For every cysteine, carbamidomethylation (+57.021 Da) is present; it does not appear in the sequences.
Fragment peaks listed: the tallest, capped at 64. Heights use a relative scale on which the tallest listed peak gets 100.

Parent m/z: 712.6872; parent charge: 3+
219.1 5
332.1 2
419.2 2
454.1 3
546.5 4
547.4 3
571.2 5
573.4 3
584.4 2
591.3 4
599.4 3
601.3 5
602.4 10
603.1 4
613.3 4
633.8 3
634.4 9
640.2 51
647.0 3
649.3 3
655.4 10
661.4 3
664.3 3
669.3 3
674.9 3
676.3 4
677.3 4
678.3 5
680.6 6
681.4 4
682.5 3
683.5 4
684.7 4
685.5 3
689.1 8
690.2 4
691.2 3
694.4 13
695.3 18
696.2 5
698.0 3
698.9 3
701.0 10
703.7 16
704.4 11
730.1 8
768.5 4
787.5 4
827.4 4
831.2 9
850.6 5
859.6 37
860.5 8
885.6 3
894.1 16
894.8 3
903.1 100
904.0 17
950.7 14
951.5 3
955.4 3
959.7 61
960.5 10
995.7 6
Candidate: AFISGSDHTQHQLIHTSEK (almost certain, 99%)
Chemical formula: C92H142N28O31
Precursor mass error: +0.1 ppm
Share of listed intensity explained: 59%
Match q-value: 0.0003
Residues whose order the peaks leave open: A1-F2, S6-D7, H8-H11, H15-E18
Fragment ions: b2 (219.1) | b3 (332.1) | b4 (419.2) | b11²⁺ (591.3) | y5 (601.3) | y17³⁺ (640.2) | b12²⁺ (655.4) | b7 (678.3) | y12²⁺ (730.1) | b14²⁺ (768.5) | y7 (827.4) | y14²⁺ (831.2) | y15²⁺ (859.6) | y16-H2O²⁺ (894.1) | y16²⁺ (903.1) | y17-H2O²⁺ (950.7) | y8 (955.4) | y17²⁺ (959.7) | b18²⁺ (995.7)

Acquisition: Recorded for this sample: run type: standard; material: synthetic tryptic peptide pool. Tandem mass spectra were obtained on Orbitrap Fusion ETD by means of CID fragmentation. Expect fragment mass errors of up to 0.5 m/z. Sample: chemically synthesised peptides.